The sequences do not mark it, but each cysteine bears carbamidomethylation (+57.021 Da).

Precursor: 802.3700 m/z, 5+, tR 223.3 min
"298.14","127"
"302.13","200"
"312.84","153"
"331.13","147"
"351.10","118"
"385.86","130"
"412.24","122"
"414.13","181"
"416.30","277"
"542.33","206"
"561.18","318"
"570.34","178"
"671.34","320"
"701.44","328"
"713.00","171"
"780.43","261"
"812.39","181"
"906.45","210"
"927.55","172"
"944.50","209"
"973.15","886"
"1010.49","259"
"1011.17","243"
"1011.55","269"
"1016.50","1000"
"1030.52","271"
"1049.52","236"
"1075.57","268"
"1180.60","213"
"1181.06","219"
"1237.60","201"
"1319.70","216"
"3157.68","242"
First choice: DDSNESDVVESLDEIYHTGTFAQIHEMQDLGDKLR isolated at M+1
Match confidence: 0.60
Other possibilities: DDSNESDVVESLDEIYHTGTFAQ[Deamidated]IHEMQDLGDKLR 0.20; DDSN[Deamidated]ESDVVESLDEIYHTGTFAQIHEMQDLGDKLR 0.10
Source protein: Lon protease homolog, mitochondrial (LONP1, P36776)
Fragment ions for the leading candidate: int. SDV = 302.13, int. SNE = 331.13, b4-H2O = 414.13, y3 = 416.30, b5 = 561.18, y5-H2O = 570.34, y11(2+) = 671.34, y6 = 701.44, y23(3+) = 906.45, y8 = 944.50, y25(3+) = 973.15, y18(2+) = 1030.52, y9 = 1075.57, y20(2+) = 1180.60

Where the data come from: Sample: Homo sapiens. Conditions of this sample: material: colon mucosa biopsy (sigmoid); clinical group: ulcerative colitis (non-inflamed tissue); method: nanoLC C18, Q Exactive Plus, positive DDA, label-free. Protein cleavage by trypsin. The technique used to fragment the peptides was HCD.